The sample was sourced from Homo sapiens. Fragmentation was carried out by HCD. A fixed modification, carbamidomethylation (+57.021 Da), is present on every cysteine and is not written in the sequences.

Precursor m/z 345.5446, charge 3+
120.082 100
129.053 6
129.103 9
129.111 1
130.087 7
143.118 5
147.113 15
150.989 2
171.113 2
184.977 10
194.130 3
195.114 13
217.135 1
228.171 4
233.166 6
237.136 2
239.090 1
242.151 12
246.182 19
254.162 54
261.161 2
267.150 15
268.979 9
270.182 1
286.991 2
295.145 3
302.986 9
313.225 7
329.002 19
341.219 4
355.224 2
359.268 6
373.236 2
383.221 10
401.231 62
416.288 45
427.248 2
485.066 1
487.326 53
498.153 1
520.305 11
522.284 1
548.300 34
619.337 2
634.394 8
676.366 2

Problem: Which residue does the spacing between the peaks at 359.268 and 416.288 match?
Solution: Delta = 57.020; match: glycine (G) (residue mass 57.021).

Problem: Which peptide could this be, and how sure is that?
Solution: RPFFAGLVK
Certainty: near certain
Other contenders: n/a

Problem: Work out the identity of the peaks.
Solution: immonium F = 120.082 | b3 = 401.231 | b2 = 254.162 | y5 = 487.326 | y4 = 416.288 | b4 = 548.300 | y2 = 246.182 | FF-CO internal = 267.150 | y1 = 147.113 | AGL internal = 242.151 | a4 = 520.305 | b3-H2O = 383.221 | y1-H2O = 129.103 | y6 = 634.394 | y1-NH3 = 130.087 | y3 = 359.268 | GL-CO internal = 143.118 | y2-H2O = 228.171 | AGLV internal = 341.219 | FF internal = 295.145 | b6 = 676.366 | GL internal = 171.113 | a3 = 373.236 | b5 = 619.337 | b2-NH3 = 237.136 | y7^3 = 261.161 | GLV internal = 270.182